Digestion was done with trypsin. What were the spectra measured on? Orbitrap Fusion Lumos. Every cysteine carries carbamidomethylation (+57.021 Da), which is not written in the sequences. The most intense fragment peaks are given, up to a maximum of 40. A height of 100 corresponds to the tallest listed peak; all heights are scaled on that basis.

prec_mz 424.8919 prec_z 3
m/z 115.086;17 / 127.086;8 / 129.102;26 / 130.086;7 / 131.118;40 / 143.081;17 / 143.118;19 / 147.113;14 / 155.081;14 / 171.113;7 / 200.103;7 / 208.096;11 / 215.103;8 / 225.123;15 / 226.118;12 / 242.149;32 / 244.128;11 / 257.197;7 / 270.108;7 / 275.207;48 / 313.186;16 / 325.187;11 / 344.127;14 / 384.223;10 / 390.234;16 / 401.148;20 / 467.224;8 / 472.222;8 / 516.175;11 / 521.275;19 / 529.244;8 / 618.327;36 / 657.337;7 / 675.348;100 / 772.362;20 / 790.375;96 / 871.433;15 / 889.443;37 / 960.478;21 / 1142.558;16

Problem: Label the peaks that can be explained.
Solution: 115.086 internal AA-CO; 127.086 internal GP-CO; 129.102 y1-H2O; 130.086 y1-NH3; 143.081 internal AA; 143.118 internal AV-CO; 147.113 y1; 155.081 internal GP; 171.113 internal AV; 200.103 internal QA; 215.103 internal VD; 225.123 b2-NH3; 242.149 b2; 244.128 internal DK; 257.197 y2-H2O; 270.108 internal DGP; 275.207 y2; 313.186 b3; 344.127 internal PMD; 384.223 b4; 390.234 y3; 401.148 internal DGPM; 472.222 internal PMDK; 521.275 y4; 618.327 y5; 657.337 y6-H2O; 675.348 y6; 772.362 y7-H2O; 790.375 y7; 871.433 y8-H2O; 889.443 y8; 960.478 y9; 1142.558 y11-NH3

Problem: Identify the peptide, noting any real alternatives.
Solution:
- LQAAVDGPMDKK 99%

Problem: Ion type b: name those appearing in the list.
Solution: b2, b3 and b4.